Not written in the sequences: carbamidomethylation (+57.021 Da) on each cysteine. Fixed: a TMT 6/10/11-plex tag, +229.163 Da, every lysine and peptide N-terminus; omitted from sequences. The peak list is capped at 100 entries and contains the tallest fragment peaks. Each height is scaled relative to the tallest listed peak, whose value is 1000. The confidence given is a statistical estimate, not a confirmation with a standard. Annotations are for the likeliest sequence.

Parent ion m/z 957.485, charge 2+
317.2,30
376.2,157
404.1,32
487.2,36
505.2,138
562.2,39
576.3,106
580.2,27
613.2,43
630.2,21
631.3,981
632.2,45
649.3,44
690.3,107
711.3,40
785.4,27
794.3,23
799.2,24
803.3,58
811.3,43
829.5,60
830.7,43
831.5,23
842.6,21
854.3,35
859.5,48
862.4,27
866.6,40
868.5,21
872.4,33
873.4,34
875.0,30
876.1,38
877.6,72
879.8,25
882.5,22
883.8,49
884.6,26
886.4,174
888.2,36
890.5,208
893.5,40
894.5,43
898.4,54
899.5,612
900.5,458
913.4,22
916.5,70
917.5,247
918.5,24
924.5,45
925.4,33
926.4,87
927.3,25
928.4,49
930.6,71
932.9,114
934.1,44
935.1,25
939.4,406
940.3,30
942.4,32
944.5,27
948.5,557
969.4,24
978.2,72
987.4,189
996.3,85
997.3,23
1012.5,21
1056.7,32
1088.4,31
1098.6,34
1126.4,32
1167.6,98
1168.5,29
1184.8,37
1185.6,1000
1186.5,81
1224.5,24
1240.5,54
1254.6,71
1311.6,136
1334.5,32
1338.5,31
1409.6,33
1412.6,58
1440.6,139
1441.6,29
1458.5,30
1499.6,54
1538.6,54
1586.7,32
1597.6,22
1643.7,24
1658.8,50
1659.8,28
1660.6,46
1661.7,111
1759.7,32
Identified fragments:
m/z 576.3: y3
m/z 690.3: y4
m/z 900.5: y6
m/z 987.4: y7
m/z 1185.6: y9
m/z 317.2: b1
m/z 404.1: b2
m/z 562.2: b4
m/z 927.3: b7
m/z 1224.5: b10
m/z 1338.5: b11
m/z 1538.6: b13
m/z 785.4: y5-H2O
m/z 882.5: y6-H2O
m/z 969.4: y7-H2O
m/z 1167.6: y9-H2O
m/z 1254.6: y10-H3PO4
m/z 1334.5: y10-H2O
m/z 1412.6: y12-H3PO4
m/z 631.3: b5-H3PO4
m/z 711.3: b5-H2O
m/z 916.5: b8-H3PO4
m/z 996.3: b8-H2O
m/z 1126.4: b10-H3PO4
m/z 1240.5: b11-H3PO4
m/z 1440.6: b13-H3PO4
m/z 376.2: y1 or a2
m/z 505.2: b3 or y2
m/z 1311.6: y11-H3PO4 or b12-H3PO4
m/z 948.5: precursor-H2O++
m/z 632.2: b5-H3PO4 isotope
m/z 997.3: b8-H2O isotope
m/z 1186.5: y9 isotope
m/z 1441.6: b13-H3PO4 isotope
Assignment: SSTGS[Phospho]PTSPLNAEK - 65%; else SST[Phospho]GSPTSPLNAEK - 20%; else SSTGSPT[Phospho]SPLNAEK - 10%
The fragments leave the site open.
Protein match: Myosin light chain kinase, smooth muscle (MYLK, Q15746) | Location: 1772-1785 | Species: Homo sapiens | Measured neutral mass: 1912.955 Da

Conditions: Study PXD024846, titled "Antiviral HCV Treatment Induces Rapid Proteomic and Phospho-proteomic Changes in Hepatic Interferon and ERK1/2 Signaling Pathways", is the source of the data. Sample source (organism): Homo sapiens. Recorded for this sample: material: liver biopsy; clinical group: chronic hepatitis C virus infection; treatment: before and after direct-acting antiviral therapy mixed in TMT plex. Spectrometer: Orbitrap Fusion. Low-resolution MS/MS; allow 0.5 m/z on fragment masses.